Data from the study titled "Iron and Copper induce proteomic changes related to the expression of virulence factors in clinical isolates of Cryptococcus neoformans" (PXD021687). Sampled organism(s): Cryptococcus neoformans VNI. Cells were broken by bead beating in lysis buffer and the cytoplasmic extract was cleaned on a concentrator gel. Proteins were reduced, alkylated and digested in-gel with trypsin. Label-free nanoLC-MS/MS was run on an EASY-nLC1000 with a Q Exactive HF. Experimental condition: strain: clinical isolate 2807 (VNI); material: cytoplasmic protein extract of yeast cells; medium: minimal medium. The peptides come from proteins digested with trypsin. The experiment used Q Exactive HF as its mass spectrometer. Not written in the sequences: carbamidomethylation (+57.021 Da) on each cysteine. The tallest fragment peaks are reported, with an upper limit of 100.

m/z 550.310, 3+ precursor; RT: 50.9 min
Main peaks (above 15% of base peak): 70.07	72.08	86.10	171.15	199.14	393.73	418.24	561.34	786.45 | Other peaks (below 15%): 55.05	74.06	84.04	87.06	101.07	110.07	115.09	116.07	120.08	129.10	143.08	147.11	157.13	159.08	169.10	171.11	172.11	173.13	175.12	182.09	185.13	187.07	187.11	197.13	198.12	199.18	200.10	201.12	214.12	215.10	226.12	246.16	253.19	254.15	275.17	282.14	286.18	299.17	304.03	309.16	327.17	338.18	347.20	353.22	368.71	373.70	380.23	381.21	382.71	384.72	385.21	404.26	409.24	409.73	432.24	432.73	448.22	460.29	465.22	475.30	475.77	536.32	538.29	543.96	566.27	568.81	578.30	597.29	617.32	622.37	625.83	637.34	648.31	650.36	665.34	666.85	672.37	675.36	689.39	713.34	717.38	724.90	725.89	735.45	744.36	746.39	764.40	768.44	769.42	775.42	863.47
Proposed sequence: VVSIHNNVPQTLTAR
Chance of being right: 99%
Chemical formula: C71H121N23O22 | Monoisotopic mass: 1647.9057 Da | Matched intensity: 74% | Cleavages seen: 14 of 14 | Neutral mass: 1647.908 Da
Interpreted peaks: {"175.12": "y1", "246.16": "y2", "347.20": "y3", "460.29": "y4", "561.34": "y5", "689.39": "y6", "786.45": "y7", "393.73": "y7 2+", "625.83": "y11 2+", "725.89": "y13 2+", "775.42": "y14 2+", "199.14": "b2", "286.18": "b3", "536.32": "b5", "650.36": "b6", "764.40": "b7", "382.71": "b7 2+", "863.47": "b8", "432.24": "b8 2+", "672.37": "y6-NH3", "768.44": "y7-H2O", "769.42": "y7-NH3", "384.72": "y7-H2O 2+", "385.21": "y7-NH3 2+", "617.32": "y11-NH3 2+", "717.38": "y13-NH3 2+", "746.39": "b7-H2O", "373.70": "b7-H2O 2+", "171.15": "a2", "622.37": "a6", "169.10": "internal VS-H2O", "173.13": "internal SI-CO", "187.11": "internal VS", "197.13": "internal VP", "198.12": "internal PQ-CO", "201.12": "internal SI", "214.12": "internal NV", "226.12": "internal PQ", "309.16": "internal PQT-H2O", "327.17": "internal PQT", "338.18": "internal SIH", "465.22": "internal HNNV", "70.07": "immonium P", "72.08": "immonium V", "74.06": "immonium T", "84.04": "immonium Q-NH3", "86.10": "immonium L/I", "87.06": "immonium N", "101.07": "immonium Q", "110.07": "immonium H"}